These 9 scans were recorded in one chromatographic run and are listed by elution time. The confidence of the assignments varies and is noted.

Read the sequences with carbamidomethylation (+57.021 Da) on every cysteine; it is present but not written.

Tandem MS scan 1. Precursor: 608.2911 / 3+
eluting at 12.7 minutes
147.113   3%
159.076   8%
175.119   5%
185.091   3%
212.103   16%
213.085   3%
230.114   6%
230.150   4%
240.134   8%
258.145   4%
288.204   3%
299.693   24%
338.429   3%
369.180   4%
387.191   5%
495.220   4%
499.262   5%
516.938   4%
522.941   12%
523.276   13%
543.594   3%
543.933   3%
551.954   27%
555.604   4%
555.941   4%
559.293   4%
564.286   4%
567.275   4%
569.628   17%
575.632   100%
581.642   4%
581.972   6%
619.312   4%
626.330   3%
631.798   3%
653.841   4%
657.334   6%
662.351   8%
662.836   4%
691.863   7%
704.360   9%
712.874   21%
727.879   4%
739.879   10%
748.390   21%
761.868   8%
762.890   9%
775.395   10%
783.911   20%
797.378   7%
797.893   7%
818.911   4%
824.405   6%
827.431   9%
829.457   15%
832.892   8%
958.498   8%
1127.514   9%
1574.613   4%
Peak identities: 175.119 [y1 +R], 288.204 [y2 +I], 299.693 [y5 2+ +PGR], 797.378 [y13 2+], 832.892 [y14 2+ +A], 555.604 [y14 3+], 159.076 [b2 +AS], 230.114 [b3 +A], 662.351 [y11-H3PO4 2+], 712.874 [y12-H3PO4 2+], 748.390 [y13-H3PO4 2+], 783.911 [y14-H3PO4 2+], 827.431 [y15-H3PO4 2+], 212.103 [b3-H2O], 1127.514 [b11-H3PO4], 575.632 [precursor-H3PO4 3+], 555.941 [y14 3+ 13C]
Potential peptides: {"ASAATEQRNES(+79.97)PGRIR": "99%"}
Calculated monoisotopic mass: 1821.8483 Da

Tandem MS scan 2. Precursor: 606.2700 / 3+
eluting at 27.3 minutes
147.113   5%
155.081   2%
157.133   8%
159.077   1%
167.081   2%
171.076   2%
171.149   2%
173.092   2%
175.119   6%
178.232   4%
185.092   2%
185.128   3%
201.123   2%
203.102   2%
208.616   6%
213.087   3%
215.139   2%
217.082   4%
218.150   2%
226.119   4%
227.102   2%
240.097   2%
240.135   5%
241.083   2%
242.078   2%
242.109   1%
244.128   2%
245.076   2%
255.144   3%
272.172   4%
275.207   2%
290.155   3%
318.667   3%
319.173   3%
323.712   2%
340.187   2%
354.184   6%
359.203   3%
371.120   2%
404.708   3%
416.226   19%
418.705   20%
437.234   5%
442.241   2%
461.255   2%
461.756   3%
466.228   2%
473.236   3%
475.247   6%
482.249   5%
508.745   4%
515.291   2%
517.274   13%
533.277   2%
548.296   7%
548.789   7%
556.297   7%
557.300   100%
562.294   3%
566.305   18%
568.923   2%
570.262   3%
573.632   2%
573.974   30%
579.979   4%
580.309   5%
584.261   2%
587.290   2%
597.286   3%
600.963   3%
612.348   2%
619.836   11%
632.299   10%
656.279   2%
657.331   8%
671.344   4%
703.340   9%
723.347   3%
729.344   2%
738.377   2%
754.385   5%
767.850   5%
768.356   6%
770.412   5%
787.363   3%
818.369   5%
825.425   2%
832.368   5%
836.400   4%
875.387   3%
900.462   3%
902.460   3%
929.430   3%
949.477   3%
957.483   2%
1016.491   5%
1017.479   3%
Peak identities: 175.119 [y1 +R], 319.173 [y3 +GS], 416.226 [y4 +P], 208.616 [y4 2+], 517.274 [y5 +T], 632.299 [y6 +D], 703.340 [y7 +A], 818.369 [y8 +D], 185.128 [b2 +AL], 671.344 [b6], 767.850 [y14-H3PO4 2+], 754.385 [b7-H3PO4], 1016.491 [b9-H3PO4], 508.745 [b9-H3PO4 2+], 729.344 [b14-H3PO4 2+], 157.133 [a2], 768.356 [y14-H3PO4 2+ 13C]
Potential peptides: {"ALSRQDT(+79.97)FDADTPGSR": "95%"}
Calculated monoisotopic mass: 1815.7789 Da

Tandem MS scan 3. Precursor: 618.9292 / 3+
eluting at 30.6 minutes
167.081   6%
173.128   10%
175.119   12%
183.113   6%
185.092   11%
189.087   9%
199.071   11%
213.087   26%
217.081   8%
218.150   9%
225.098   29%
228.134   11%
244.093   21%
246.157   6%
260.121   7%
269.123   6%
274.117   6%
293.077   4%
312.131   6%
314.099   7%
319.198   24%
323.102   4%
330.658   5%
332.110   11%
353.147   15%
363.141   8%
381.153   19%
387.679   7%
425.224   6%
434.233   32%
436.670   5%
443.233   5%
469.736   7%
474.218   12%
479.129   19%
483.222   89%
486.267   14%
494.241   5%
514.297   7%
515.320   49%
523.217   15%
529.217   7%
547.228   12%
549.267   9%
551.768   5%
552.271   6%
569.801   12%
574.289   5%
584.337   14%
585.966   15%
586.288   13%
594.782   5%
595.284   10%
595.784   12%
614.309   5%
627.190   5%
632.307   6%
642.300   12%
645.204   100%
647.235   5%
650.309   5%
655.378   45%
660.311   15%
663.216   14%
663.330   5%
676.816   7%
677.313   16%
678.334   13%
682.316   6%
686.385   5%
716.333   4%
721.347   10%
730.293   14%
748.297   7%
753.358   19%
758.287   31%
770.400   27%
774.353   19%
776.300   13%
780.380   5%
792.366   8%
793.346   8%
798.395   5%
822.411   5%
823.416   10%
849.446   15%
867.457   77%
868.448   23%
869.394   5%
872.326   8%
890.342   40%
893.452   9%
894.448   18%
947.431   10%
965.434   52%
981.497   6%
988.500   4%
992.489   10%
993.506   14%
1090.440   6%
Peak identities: 218.150 [y2 +AK], 319.198 [y3 +T], 515.320 [y5 +PV], 682.316 [y6 +S(+79.97)], 753.358 [y7 +A], 965.434 [y9 +PD], 483.222 [y9 2+], 225.098 [b2 +SH], 312.131 [b3 +S], 479.129 [b4 +S(+79.97)], 663.216 [b6 +PS], 332.110 [b6 2+], 776.300 [b7 +L], 890.342 [b8 +N], 584.337 [y6-H3PO4], 655.378 [y7-H3PO4], 770.400 [y8-H3PO4], 867.457 [y9-H3PO4], 947.431 [y9-H2O], 434.233 [y9-H3PO4 2+], 474.218 [y9-H2O 2+], 981.497 [y10-H3PO4], 381.153 [b4-H3PO4], 645.204 [b6-H2O], 323.102 [b6-H2O 2+], 758.287 [b7-H2O], 792.366 [b8-H3PO4], 872.326 [b8-H2O], 436.670 [b8-H2O 2+], 167.081 [internal-PS-H2O], 185.092 [internal-PS], 213.087 [internal-PD], 228.134 [internal-LN]
Potential peptides: {"SHSS(+79.97)PSLNPDAS(+79.97)PVTAK": "95%"}
Calculated monoisotopic mass: 1853.7598 Da

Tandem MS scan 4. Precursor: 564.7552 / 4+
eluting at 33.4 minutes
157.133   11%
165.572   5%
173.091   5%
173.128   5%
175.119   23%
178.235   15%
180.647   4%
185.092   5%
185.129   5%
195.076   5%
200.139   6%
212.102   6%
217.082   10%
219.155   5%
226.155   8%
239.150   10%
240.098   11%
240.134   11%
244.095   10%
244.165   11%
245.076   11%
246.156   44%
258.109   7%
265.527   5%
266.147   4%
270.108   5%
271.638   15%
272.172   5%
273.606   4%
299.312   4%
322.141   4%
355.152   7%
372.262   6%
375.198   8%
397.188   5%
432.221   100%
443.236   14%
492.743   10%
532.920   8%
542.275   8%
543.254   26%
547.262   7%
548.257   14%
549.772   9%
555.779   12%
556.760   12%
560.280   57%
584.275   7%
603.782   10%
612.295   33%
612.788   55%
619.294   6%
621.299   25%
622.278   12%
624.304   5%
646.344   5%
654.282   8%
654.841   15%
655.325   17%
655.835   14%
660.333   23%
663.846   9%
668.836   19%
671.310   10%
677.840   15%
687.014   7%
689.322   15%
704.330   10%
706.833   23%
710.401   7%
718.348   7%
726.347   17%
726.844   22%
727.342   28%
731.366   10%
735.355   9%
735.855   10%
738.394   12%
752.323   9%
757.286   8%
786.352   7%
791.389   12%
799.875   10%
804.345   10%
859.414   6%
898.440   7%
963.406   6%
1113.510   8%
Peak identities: 175.119 [y1 +R], 246.156 [y2 +A], 375.198 [y3 +E], 432.221 [y4 +G], 560.280 [y5 +Q], 689.322 [y6 +E], 804.345 [y7 +D], 543.254 [y5-NH3], 271.638 [y5-H2O 2+], 671.310 [y6-H2O], 622.278 [y12-H3PO4 2+], 963.406 [y17-NH3 2+], 239.150 [b2-H2O], 240.134 [b2-NH3], 660.333 [b6-NH3], 898.440 [b8-NH3], 621.299 [b12-H3PO4 2+], 677.840 [b13-H3PO4 2+], 735.355 [b14-H3PO4 2+], 799.875 [b15-H3PO4 2+], 217.082 [internal-DE-CO], 240.098 [internal-EQ-H2O], 245.076 [internal-DE], 258.109 [internal-EQ], 735.855 [b14-H3PO4 2+ 13C]
Potential peptides: {"QKGSYLTHEAS(+79.97)GLDEQGEAR": "70%", "QKGSYLT(+79.97)HEASGLDEQGEAR": "15%"}
The peaks do not settle the modification site.

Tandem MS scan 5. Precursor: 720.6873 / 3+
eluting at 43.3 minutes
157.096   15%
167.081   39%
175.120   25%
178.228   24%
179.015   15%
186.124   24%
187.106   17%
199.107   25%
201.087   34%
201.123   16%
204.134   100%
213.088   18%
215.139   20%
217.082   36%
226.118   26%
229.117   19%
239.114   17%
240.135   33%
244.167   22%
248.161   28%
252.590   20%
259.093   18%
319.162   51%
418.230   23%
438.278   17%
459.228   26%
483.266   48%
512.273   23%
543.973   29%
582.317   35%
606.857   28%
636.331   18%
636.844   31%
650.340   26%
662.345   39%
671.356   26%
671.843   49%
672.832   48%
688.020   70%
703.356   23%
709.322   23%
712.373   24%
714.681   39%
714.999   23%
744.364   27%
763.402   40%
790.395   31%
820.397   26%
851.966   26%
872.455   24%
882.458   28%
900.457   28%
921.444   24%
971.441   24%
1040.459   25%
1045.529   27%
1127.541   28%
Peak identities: 204.134 [y2 +GK], 319.162 [y3 +D], 418.230 [y4 +V], 662.345 [y6 +PF], 763.402 [y7 +T], 900.457 [y8 +H], 790.395 [y14 2+], 921.444 [b15 2+], 186.124 [y2-H2O], 187.106 [y2-NH3], 882.458 [y8-H2O], 483.266 [b4-H3PO4], 650.340 [b11-H3PO4 2+], 872.455 [b15-H3PO4 2+], 688.020 [precursor-H3PO4 3+], 714.681 [precursor-H2O 3+], 714.999 [precursor-NH3 3+]
Potential peptides: {"ERKS(+79.97)PAINFHHTPFVDGK": "90%"}
Calculated monoisotopic mass: 2159.0313 Da

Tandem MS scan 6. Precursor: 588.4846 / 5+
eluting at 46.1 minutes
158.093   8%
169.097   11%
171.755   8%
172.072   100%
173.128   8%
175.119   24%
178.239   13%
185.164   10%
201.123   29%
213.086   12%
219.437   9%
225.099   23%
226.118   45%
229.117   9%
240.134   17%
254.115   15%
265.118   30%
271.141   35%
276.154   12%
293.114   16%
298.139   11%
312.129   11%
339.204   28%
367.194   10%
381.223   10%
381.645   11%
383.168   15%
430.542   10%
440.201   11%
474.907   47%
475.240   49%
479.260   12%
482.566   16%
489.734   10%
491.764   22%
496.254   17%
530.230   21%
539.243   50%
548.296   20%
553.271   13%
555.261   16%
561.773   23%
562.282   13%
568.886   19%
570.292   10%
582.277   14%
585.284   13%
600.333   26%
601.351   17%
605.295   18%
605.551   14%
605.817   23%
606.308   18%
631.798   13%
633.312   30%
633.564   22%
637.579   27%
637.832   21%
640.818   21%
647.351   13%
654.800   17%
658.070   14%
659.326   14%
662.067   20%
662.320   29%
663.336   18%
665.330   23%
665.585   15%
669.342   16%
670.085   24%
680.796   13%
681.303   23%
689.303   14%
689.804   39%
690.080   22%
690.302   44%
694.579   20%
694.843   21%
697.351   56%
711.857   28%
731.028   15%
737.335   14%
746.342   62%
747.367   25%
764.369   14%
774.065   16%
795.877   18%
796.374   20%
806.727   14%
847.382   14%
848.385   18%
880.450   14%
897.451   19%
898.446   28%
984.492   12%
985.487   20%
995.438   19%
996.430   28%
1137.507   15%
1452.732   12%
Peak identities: 276.154 [y2 +KE], 169.097 [b2 +AP], 240.134 [b3 +A], 479.260 [b6 +PAA], 647.351 [b8 +PA], 665.330 [y14-H3PO4 2+], 568.886 [precursor-H3PO4 5+]
Potential peptides: {"APAPAAPAAAEPQAEAPAAAASSEQS(+79.97)VAVKE": "35%", "APAPAAPAAAEPQAEAPAAAAS(+79.97)SEQSVAVKE": "15%", "APAPAAPAAAEPQAEAPAAAASS(+79.97)EQSVAVKE": "10%"}
The peaks do not settle the modification site.

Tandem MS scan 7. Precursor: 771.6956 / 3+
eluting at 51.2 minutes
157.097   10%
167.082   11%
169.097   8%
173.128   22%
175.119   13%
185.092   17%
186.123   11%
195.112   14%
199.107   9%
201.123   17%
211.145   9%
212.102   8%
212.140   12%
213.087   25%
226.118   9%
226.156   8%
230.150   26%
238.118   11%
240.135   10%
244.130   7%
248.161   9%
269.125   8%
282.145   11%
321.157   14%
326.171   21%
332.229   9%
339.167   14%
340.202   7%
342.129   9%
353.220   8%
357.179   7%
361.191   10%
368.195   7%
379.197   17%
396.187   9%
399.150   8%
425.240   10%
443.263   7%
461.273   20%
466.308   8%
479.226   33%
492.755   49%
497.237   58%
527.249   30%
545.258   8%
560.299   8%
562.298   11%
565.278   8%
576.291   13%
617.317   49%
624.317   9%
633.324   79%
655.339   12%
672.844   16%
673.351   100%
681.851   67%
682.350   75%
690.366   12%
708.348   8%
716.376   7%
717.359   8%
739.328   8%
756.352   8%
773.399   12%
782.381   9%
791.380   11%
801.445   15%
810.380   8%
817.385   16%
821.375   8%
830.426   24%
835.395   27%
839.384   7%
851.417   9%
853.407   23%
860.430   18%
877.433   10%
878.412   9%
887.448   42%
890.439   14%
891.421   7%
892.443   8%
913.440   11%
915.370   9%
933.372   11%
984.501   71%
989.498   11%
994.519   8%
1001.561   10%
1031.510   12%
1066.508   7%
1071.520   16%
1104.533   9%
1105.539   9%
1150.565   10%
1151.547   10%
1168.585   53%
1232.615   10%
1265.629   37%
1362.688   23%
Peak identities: 175.119 [y1 +R], 560.299 [y5], 617.317 [y6 +G], 716.376 [y7 +V], 773.399 [y8 +G], 830.426 [y9 +G], 887.448 [y10 +G], 984.501 [y11 +P], 492.755 [y11 2+], 1071.520 [y12 +S], 1168.585 [y13 +P], 1265.629 [y14 +P], 633.324 [y14 2+], 1362.688 [y15 +P], 681.851 [y15 2+], 357.179 [b4], 1150.565 [y13-H2O], 1151.547 [y13-NH3], 576.291 [y13-NH3 2+], 624.317 [y14-H2O 2+], 672.844 [y15-H2O 2+], 851.417 [y19-NH3 2+], 238.118 [b3-H2O], 339.167 [b4-H2O], 396.187 [b5-H2O], 497.237 [b6-H3PO4], 853.407 [b10-H3PO4], 933.372 [b10-H2O], 157.097 [internal-GV], 167.082 [internal-SP-H2O], 185.092 [internal-SP], 195.112 [internal-PP], 199.107 [internal-PT], 212.102 [internal-PGG], 269.125 [internal-PGGG], 282.145 [internal-PPS], 368.195 [internal-PGGGV], 379.197 [internal-PPPS], 682.350 [y15 2+ 13C]
Potential peptides: {"ASPTGT(+79.97)PGTTPPPSPGGGVGGAAWR": "65%", "AS(+79.97)PTGTPGTTPPPSPGGGVGGAAWR": "20%"}
The peaks do not settle the modification site.

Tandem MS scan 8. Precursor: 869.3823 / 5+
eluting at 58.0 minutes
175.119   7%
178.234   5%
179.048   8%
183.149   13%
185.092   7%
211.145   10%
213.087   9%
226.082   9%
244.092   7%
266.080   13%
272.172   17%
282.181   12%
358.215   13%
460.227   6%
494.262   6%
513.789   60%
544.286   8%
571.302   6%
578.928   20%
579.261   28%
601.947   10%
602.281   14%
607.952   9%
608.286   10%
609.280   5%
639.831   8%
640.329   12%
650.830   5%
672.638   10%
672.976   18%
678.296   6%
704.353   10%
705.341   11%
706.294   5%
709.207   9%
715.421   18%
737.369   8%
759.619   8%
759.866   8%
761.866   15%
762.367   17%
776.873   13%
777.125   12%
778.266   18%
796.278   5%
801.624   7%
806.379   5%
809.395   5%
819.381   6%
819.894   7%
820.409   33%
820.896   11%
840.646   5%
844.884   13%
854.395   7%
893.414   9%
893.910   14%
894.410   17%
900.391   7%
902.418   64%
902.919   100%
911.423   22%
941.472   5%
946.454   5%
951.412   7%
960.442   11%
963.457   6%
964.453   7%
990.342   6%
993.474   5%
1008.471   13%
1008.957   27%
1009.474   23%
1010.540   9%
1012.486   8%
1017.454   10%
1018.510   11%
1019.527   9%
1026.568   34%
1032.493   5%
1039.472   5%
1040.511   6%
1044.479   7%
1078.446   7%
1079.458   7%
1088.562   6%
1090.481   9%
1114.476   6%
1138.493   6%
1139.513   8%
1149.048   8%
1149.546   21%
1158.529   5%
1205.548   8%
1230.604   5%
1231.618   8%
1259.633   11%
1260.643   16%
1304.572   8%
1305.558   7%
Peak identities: 175.119 [y1 +R], 272.172 [y2 +P], 715.421 [y6], 358.215 [y6 2+], 1026.568 [y9 +PVD], 513.789 [y9 2+], 571.302 [y10 2+ +D], 639.831 [y11 2+ +H], 704.353 [y12 2+ +E], 761.866 [y13 2+ +D], 819.381 [y14 2+ +D], 951.412 [y16 2+ +PS(+79.97)], 1044.479 [y27 3+], 1260.643 [y11-H2O], 902.418 [y16-H3PO4 2+], 1149.048 [y21-H3PO4 2+], 854.395 [b9-NH3], 282.181 [internal-PLA], 494.262 [internal-PLAPD], 609.280 [internal-PTSHW], 737.369 [internal-PTSHWK], 640.329 [y11 2+ 13C], 762.367 [y13 2+ 13C], 902.919 [y16-H3PO4 2+ 13C], 1149.546 [y21-H3PO4 2+ 13C]
Potential peptides: {"APSDDGSLKSSS(+79.97)PTSHWKPLAPDPS(+79.97)DDEHDPVDSISRPR": "30%", "APSDDGSLKS(+79.97)SSPTSHWKPLAPDPS(+79.97)DDEHDPVDSISRPR": "10%", "APSDDGSLKSS(+79.97)SPTSHWKPLAPDPS(+79.97)DDEHDPVDSISRPR": "5%", "APSDDGS(+79.97)LKSSSPTSHWKPLAPDPS(+79.97)DDEHDPVDSISRPR": "5%"}
The peaks do not settle the modification site.

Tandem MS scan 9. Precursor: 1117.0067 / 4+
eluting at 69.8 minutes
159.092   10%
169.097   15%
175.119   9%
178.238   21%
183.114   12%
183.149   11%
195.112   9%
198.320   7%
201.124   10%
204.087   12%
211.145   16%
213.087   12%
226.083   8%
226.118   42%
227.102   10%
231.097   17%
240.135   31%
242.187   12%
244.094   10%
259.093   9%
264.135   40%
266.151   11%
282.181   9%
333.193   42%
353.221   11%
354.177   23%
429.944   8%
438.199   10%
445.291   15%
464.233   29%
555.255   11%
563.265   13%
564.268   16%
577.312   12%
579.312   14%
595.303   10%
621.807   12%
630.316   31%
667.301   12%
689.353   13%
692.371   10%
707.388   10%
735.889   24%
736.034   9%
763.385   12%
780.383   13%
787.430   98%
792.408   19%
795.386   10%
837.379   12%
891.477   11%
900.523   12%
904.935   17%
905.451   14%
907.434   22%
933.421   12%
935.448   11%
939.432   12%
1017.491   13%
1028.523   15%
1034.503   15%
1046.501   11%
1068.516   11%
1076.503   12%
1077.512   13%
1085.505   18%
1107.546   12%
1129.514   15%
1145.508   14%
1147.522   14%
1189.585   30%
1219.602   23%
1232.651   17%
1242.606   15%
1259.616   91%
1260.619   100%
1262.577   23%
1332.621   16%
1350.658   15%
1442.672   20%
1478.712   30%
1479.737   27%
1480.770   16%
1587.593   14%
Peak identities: 333.193 [y2 +WK], 464.233 [y3 +M], 577.312 [y4 +L], 792.408 [y6 +SQ], 1034.503 [y8 +QN], 1259.616 [y10 +PQ], 630.316 [y10 2+], 242.187 [b2 +LK], 692.371 [b6], 1219.602 [b11], 1350.658 [b12 +M], 1478.712 [b13 +K], 1017.491 [y8-NH3], 1242.606 [y10-NH3], 621.807 [y10-NH3 2+], 787.430 [b7-H2O], 1332.621 [b12-H2O], 667.301 [b12-NH3 2+], 354.177 [internal-QPQ], 555.255 [internal-PQQNS], 159.092 [imm. W], 1260.619 [y10 13C]
Potential peptides: {"LKYGTELNQGDMKPPS(+79.97)YDSDEGNETEVQPQQNSQLMWK": "30%", "LKYGTELNQGDMKPPSY(+79.97)DSDEGNETEVQPQQNSQLMWK": "25%", "LKYGTELNQGDMKPPSYDS(+79.97)DEGNETEVQPQQNSQLMWK": "20%", "LKYGTELNQGDMKPPSYDSDEGNET(+79.97)EVQPQQNSQLMWK": "10%"}
The peaks do not settle the modification site.

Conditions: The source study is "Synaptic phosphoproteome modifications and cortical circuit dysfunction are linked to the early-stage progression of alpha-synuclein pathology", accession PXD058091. Species sampled: Mus musculus. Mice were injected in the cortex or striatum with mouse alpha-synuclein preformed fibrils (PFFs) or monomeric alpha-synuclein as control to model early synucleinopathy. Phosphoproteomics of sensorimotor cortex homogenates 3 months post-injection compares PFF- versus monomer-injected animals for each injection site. Sample conditions: strain: C57; material: sensorimotor cortex homogenate; treatment: monomeric alpha-synuclein (control); time: 3 months post-injection; extract: phosphopeptide enrichment (PolyMAC). Digestion enzyme: trypsin. For these measurements the instrument was Orbitrap Fusion Lumos and fragmentation was done by HCD.